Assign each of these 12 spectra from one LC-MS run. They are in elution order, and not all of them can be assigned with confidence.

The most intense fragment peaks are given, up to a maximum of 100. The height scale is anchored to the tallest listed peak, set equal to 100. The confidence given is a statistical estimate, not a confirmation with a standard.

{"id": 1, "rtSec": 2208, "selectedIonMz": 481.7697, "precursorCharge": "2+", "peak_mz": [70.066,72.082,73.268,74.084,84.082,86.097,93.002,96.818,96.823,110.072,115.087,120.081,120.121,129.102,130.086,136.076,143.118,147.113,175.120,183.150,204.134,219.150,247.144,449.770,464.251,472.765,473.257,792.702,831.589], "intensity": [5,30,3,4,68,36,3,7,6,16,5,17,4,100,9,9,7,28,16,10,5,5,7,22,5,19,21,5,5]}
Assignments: no assignments
ID: unidentified
Measured neutral mass: 961.525 Da

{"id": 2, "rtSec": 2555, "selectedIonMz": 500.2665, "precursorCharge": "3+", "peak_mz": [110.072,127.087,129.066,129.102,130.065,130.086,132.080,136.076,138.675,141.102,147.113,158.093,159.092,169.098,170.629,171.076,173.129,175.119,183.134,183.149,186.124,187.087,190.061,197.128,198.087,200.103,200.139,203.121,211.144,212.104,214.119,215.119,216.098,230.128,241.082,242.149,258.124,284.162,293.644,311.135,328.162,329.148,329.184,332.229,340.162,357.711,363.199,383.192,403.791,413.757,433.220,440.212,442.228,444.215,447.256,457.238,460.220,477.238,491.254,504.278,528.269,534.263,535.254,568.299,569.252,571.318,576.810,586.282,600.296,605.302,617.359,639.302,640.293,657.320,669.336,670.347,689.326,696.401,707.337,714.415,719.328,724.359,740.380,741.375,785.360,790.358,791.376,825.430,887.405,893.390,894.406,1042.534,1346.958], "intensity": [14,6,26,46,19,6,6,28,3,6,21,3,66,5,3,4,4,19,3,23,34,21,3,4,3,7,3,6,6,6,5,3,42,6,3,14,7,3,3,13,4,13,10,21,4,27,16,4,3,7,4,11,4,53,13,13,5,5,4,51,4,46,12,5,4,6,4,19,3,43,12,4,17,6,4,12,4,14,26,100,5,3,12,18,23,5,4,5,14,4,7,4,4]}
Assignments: no assignments
ID: unknown
Measured neutral mass: 1497.778 Da

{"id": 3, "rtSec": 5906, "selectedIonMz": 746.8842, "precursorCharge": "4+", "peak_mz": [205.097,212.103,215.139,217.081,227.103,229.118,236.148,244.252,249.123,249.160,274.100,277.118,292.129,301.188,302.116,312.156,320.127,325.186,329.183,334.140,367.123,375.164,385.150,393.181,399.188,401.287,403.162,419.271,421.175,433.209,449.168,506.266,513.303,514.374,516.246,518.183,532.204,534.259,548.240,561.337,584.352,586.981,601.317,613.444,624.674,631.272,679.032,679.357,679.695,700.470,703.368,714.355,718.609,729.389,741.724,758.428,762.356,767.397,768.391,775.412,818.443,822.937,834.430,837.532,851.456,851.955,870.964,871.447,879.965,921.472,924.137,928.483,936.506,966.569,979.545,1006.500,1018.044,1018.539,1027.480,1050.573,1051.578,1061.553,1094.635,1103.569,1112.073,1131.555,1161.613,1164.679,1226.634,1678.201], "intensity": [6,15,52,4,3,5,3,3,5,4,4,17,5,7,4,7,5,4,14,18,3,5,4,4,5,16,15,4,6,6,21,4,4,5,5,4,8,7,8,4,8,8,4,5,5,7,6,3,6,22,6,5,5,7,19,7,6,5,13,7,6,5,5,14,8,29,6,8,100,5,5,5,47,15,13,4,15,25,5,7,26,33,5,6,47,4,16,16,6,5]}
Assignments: no assignments
ID: unassigned
Measured neutral mass: 2983.508 Da

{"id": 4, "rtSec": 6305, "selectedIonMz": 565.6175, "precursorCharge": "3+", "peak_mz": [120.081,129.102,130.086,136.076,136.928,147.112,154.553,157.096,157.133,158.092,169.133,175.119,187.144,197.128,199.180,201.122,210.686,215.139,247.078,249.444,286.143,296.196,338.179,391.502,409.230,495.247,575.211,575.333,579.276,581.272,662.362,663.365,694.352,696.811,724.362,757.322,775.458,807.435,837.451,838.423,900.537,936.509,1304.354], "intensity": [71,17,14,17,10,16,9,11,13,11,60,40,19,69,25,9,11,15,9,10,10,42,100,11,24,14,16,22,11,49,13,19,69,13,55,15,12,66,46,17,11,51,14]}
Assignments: 175.119 = y1 | 338.179 = y2 | 581.272 = y4 | 694.352 = y5 | 807.435 = y6 | 575.211 = b5 | 158.092 = y1-NH3 | 757.322 = b7-H2O | 136.076 = immonium Y
ID: C[+57.0215]EGLDVTILLQDYR (fairly high, 90%)
Bonds covered: 6 of 13
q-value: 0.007
Protein's organism: Escherichia coli
Measured neutral mass: 1693.831 Da
Order taken from the database: C1-D5, V6-I8, Q11-D12

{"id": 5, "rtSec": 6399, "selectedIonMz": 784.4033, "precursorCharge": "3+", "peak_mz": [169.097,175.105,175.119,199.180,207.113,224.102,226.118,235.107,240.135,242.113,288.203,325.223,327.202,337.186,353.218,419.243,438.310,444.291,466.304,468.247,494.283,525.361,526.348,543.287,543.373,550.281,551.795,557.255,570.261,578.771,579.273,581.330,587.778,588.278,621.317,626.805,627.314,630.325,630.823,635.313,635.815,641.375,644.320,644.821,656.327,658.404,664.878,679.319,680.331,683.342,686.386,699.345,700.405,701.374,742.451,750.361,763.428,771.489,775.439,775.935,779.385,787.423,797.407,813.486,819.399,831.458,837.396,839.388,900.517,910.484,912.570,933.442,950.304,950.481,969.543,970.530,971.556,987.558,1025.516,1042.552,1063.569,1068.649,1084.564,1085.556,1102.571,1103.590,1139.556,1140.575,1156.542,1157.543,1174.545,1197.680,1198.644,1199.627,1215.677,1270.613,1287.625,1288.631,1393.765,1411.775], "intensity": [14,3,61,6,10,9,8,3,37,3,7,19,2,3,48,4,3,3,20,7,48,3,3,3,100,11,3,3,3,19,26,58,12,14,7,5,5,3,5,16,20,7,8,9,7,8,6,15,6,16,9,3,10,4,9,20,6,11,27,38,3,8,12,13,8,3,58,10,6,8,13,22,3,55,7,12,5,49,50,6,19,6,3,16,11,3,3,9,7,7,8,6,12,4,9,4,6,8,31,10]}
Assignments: no assignments
ID: no confident match
Measured neutral mass: 2350.188 Da

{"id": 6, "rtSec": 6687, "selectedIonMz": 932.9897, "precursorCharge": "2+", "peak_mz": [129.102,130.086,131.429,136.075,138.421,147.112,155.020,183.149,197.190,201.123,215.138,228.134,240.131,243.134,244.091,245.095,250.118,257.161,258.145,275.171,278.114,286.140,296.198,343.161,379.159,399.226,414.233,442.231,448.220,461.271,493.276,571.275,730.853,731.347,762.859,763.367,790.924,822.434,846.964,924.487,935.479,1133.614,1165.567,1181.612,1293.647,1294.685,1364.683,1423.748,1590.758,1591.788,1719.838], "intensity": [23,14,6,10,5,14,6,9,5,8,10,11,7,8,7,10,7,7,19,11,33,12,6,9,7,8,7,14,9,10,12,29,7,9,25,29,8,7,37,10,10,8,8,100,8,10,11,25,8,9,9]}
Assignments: 147.112 = y1 | 1181.612 = y10 | 1423.748 = y12 | 228.134 = b2 | 442.231 = b4 | 129.102 = y1-H2O | 130.086 = y1-NH3 | 1293.647 = y11-NH3 | 414.233 = a4 | 924.487 = prec-NH3++
ID: LNVDLEVAC[+57.0215]ARKPDHK (medium, 65%) or anything else (very low, 35%)
Measured neutral mass: 1863.965 Da

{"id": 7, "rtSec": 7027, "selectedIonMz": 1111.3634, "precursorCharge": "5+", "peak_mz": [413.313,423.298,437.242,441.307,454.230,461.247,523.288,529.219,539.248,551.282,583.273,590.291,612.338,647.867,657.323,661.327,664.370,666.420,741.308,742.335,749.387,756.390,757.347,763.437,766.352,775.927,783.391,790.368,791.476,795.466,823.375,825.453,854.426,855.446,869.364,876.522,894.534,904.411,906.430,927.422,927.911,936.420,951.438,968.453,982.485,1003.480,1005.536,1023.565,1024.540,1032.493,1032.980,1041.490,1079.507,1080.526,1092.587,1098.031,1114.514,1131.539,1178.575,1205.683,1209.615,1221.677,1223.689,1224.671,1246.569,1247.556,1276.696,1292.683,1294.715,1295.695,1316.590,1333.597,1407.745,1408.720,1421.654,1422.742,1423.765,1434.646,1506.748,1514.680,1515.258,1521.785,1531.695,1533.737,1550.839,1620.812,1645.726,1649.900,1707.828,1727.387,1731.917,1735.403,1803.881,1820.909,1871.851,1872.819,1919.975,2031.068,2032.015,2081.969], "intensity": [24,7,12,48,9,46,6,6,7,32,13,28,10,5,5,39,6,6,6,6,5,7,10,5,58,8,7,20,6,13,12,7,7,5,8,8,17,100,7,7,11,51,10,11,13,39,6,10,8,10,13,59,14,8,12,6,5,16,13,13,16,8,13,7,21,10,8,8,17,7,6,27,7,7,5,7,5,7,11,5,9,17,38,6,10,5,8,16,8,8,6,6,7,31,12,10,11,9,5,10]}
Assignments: no assignments
ID: no confident match
Measured neutral mass: 5551.781 Da

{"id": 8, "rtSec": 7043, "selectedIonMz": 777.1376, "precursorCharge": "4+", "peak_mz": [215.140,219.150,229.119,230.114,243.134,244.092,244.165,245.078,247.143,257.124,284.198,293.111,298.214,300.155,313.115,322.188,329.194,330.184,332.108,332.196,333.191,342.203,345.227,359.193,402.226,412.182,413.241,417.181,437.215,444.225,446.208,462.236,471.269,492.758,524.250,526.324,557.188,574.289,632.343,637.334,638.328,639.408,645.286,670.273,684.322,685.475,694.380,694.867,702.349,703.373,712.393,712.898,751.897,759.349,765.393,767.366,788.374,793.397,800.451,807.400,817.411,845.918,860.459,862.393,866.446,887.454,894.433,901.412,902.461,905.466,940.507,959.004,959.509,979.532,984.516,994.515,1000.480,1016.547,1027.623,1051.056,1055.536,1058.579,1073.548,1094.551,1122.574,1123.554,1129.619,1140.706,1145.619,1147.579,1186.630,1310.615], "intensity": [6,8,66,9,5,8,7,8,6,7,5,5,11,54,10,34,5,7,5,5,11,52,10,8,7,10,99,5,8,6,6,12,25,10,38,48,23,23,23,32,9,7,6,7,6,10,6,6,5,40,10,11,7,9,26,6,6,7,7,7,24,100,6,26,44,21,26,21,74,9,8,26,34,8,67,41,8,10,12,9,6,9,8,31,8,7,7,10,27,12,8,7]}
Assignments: 322.188 = y2 | 437.215 = y3 | 524.250 = y4 | 637.334 = y5 | 765.393 = y6 | 894.433 = y7 | 1094.551 = y9 | 247.143 = b2 | 1129.619 = b10 | 1186.630 = b11 | 330.184 = b3-H2O | 219.150 = a2
ID: FVTLEDTPLIGVTQSYSC[+57.0215]SLEQISDFR (fairly high, 90%)
Bonds covered: 10 of 26
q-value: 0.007
Protein's organism: Escherichia coli
Measured neutral mass: 3104.521 Da
Order taken from the database: F1-V2, T3-I10, V12-C18, S19-L20, F26-R27
Another precursor seems to contribute: DIIAILGMDELSEEDKLVVAR/3 at m/z 777.09, with 229.119 = b2 | 342.203 = b3 | 345.227 = y3 | 413.241 = b4 | 526.324 = b5 | 639.408 = b6 | 685.475 = y6 | 1145.619 = y10

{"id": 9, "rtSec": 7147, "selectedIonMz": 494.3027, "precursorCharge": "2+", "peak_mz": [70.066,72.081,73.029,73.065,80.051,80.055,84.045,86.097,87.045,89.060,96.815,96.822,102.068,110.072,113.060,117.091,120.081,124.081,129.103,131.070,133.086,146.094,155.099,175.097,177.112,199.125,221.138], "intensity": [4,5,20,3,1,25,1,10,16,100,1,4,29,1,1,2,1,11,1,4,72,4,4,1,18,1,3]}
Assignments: no assignments
ID: none found
Measured neutral mass: 986.591 Da

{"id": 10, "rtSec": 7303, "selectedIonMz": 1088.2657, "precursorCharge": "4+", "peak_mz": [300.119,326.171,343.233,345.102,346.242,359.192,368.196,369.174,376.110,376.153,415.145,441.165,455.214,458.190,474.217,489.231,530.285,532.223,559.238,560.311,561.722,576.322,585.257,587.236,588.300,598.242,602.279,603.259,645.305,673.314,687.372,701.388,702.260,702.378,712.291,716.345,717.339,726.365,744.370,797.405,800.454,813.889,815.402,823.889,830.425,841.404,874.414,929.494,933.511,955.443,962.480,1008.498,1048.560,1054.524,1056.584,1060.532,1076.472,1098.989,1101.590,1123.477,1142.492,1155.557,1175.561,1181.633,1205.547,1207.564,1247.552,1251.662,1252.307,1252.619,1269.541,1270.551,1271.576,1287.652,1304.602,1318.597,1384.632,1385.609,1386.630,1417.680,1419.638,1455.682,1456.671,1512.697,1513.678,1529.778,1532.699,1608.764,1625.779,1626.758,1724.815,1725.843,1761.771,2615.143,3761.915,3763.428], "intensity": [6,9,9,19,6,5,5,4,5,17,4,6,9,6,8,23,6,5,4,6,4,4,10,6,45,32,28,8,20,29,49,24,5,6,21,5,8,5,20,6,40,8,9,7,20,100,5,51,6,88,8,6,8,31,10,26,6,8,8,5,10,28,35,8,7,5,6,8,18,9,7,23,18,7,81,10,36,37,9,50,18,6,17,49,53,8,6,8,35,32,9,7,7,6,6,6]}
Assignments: no assignments
ID: no reliable match
Measured neutral mass: 4349.034 Da

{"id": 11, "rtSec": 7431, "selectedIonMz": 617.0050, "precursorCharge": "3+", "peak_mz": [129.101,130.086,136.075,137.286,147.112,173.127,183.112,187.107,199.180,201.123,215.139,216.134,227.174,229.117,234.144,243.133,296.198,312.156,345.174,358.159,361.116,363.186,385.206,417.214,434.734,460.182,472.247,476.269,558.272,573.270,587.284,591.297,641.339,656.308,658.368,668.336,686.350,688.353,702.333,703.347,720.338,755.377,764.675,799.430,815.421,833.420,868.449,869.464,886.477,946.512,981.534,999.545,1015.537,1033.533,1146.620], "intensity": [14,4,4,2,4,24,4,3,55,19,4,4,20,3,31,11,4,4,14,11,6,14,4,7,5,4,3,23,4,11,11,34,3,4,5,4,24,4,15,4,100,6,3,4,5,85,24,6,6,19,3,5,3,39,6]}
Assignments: no assignments
ID: no reliable match
Measured neutral mass: 1847.993 Da

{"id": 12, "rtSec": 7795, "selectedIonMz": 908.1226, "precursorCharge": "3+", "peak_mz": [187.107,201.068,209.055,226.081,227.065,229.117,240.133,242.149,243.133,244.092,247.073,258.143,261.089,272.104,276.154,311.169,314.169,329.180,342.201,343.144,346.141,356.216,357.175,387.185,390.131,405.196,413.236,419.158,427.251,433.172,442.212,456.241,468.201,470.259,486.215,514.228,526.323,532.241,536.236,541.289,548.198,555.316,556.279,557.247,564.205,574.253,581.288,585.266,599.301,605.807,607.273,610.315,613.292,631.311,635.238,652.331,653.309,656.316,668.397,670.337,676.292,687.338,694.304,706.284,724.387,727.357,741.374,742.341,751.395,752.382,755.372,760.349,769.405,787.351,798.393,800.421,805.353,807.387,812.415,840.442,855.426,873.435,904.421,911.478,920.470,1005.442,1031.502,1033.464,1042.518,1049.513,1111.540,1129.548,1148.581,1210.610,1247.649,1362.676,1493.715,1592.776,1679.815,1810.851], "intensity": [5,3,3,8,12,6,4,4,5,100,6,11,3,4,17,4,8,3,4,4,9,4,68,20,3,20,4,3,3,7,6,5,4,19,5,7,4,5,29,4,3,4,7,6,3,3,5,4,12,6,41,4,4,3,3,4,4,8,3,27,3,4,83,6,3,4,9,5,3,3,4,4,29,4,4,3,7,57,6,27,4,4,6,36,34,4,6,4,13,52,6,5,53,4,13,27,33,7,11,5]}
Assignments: no assignments
ID: unassigned
Measured neutral mass: 2721.346 Da

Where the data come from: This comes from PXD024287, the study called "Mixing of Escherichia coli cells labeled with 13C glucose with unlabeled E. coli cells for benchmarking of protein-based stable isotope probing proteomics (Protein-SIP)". The sample was prepared from Escherichia coli. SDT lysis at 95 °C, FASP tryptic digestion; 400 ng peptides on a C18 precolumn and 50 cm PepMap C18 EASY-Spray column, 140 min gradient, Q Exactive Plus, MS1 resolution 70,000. Recorded for this sample: strain: K-12; material: cell pellet; medium: M9 minimal medium with glucose. The proteins had been digested by trypsin. Acquisition details: instrument Q Exactive Plus, fragmentation HCD.